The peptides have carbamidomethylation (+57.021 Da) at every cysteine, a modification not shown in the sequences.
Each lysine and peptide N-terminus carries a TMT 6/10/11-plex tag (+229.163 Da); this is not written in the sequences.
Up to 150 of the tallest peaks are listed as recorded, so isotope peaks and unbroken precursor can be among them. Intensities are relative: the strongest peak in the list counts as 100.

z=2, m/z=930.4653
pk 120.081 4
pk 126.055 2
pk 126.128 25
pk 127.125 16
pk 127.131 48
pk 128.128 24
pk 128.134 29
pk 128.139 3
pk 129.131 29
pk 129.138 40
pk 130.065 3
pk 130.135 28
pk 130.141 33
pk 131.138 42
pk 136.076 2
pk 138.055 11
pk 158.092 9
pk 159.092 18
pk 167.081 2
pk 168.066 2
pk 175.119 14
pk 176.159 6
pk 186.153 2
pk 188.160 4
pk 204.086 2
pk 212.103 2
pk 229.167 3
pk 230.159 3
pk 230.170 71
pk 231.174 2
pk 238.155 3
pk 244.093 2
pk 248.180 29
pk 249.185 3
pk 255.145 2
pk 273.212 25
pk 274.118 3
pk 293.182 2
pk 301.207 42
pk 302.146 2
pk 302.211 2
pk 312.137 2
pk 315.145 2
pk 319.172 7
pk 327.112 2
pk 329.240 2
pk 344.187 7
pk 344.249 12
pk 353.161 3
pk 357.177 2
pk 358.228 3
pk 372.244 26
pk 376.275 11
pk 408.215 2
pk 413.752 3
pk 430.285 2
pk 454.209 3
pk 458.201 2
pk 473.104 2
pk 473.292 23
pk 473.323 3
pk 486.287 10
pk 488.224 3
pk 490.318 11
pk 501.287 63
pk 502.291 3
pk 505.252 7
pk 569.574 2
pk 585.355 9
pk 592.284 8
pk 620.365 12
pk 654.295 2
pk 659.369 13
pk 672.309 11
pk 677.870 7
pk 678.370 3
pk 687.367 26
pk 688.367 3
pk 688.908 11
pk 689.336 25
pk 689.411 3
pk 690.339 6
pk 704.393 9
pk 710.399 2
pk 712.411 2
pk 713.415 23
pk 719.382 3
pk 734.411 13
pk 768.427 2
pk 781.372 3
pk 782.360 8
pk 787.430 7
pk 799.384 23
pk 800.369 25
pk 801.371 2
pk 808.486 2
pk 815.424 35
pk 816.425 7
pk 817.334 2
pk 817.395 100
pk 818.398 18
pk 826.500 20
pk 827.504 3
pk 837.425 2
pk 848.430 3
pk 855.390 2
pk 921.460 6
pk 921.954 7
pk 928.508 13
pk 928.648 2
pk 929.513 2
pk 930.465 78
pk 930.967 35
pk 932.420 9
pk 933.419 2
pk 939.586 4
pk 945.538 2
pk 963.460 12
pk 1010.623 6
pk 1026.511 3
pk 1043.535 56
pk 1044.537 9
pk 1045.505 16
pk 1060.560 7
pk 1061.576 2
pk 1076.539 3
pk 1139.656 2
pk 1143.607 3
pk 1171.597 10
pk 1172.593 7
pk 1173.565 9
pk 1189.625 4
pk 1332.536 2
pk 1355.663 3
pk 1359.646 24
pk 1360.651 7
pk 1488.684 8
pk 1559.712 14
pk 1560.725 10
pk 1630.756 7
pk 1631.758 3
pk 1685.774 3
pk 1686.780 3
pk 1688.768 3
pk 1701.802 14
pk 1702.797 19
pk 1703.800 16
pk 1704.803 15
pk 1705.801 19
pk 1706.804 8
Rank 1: AAEWQLDQPSWSGR
Confidence: 99%
Elemental formula: C80[13C]4H123N22[15N]O25
Monoisotopic mass: 1858.9165 Da
Precursor error: -0.2 ppm
Explained intensity: 74%
Bond coverage: 12 of 13
Protein: Adaptin ear-binding coat-associated protein 2 (NECAP2, Q9NVZ3)
Organism: Homo sapiens
Order taken from the database: S12-G13
Peak assignments: 126.128 -> reporter, 127.125 -> reporter, 127.131 -> reporter, 128.128 -> reporter, 128.134 -> reporter, 128.139 -> reporter, 129.131 -> reporter, 129.138 -> reporter, 130.135 -> reporter, 130.141 -> reporter, 131.138 -> reporter, 158.092 -> y1-17, 159.092 -> imm(W), 175.119 -> y1, 230.170 -> intact tag, 231.174 -> intact tag M+1, 244.093 -> internal DQ, 273.212 -> a1, 274.118 -> internal SW, 301.207 -> b1, 302.146 -> y3-17, 302.211 -> b1 M+1, 315.145 -> internal WQ, 319.172 -> y3, 344.249 -> a2, 357.177 -> internal QLD, 372.244 -> b2, 458.201 -> y8-17(2+), 473.292 -> a3, 488.224 -> y4-17, 501.287 -> b3, 502.291 -> b3 M+1, 505.252 -> y4, 592.284 -> y5, 659.369 -> a4, 672.309 -> y6-17, 687.367 -> b4, 688.367 -> b4 M+1, 689.336 -> y6, 690.339 -> y6 M+1, 787.430 -> a5, 799.384 -> y7-18, 800.369 -> y7-17, 801.371 -> y7-17 M+1, 815.424 -> b5, 816.425 -> b5 M+1, 817.395 -> y7, 818.398 -> y7 M+1, 921.460 -> prec-18(2+), 921.954 -> prec-18(2+) M+1, 928.508 -> b6, 929.513 -> b6 M+1, 930.465 -> prec(2+), 930.967 -> prec(2+) M+1, 932.420 -> y8, 933.419 -> y8 M+1, 1026.511 -> b7-17, 1043.535 -> b7, 1044.537 -> b7 M+1, 1045.505 -> y9, 1171.597 -> b8, 1172.593 -> b8 M+1, 1173.565 -> y10, 1359.646 -> y11, 1360.651 -> y11 M+1, 1488.684 -> y12, 1559.712 -> y13, 1560.725 -> y13 M+1

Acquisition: The sample derives from Homo sapiens. Experimental condition: material: lung tissue; clinical group: never-smoker lung adenocarcinoma without EGFR or ALK alteration; extract: tryptic peptides, high-pH reversed-phase fraction, global proteome; fraction: 12. The protein sample was treated with trypsin for digestion. Instrument: Q Exactive (fragmentation by HCD).